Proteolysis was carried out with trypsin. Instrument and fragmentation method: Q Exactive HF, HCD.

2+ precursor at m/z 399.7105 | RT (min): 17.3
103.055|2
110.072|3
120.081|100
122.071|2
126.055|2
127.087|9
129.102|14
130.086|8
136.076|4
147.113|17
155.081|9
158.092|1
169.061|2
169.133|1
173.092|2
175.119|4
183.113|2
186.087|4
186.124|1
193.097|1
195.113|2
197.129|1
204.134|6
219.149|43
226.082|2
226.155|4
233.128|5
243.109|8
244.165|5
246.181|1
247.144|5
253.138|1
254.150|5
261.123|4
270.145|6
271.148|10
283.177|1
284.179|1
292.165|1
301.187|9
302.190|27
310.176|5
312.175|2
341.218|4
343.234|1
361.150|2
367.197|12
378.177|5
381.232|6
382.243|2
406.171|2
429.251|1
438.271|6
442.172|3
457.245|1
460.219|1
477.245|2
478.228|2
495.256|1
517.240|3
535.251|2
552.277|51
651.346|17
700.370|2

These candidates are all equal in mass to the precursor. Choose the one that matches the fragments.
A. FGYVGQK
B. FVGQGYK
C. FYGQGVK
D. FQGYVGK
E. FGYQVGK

Answer: B

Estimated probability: 0.99
Peak annotations: 120.081 (immonium F), 129.102 (y1-H2O), 130.086 (y1-NH3), 136.076 (immonium Y), 147.113 (y1), 158.092 (int GQ-CO), 186.087 (int GQ), 219.149 (a2), 243.109 (int GQG), 247.144 (b2), 292.165 (y2-H2O), 310.176 (y2), 367.197 (y3), 406.171 (int GQGY), 477.245 (y4-H2O), 478.228 (y4-NH3), 495.256 (y4), 535.251 (y5-NH3), 552.277 (y5), 651.346 (y6)